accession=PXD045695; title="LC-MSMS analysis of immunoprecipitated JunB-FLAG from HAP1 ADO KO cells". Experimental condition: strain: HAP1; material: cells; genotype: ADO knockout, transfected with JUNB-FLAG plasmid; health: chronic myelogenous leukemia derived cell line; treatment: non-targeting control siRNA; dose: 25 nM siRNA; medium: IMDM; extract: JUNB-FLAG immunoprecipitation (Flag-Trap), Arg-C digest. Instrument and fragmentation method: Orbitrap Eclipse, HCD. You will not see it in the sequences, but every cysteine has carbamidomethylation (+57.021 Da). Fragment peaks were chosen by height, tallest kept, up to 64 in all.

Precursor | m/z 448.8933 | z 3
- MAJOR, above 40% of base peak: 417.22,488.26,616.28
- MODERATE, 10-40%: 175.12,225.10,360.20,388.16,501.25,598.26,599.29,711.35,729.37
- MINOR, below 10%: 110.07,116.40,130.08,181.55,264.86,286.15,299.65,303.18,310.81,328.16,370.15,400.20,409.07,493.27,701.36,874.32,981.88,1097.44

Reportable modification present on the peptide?
No reportable modification.

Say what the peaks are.
110.07: H immonium | 175.12: y1 | 225.10: b2 | 286.15: y3-NH3 | 303.18: y3 | 360.20: y4 | 388.16: b3 | 400.20: y5-NH3 | 417.22: y5 | 488.26: y6 | 501.25: b4 | 598.26: b5-H2O | 599.29: y7-NH3 | 616.28: b5 | 701.36: a6 | 711.35: b6-H2O | 729.37: b6

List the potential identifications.
HSYIDLQAGGGAR
Confidence in the match: confident

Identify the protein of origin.
Protein FAM171A2 (FAM171A2, A8MVW0), residues 668 to 680.

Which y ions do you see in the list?
y1, y3, y4, y5 and y6.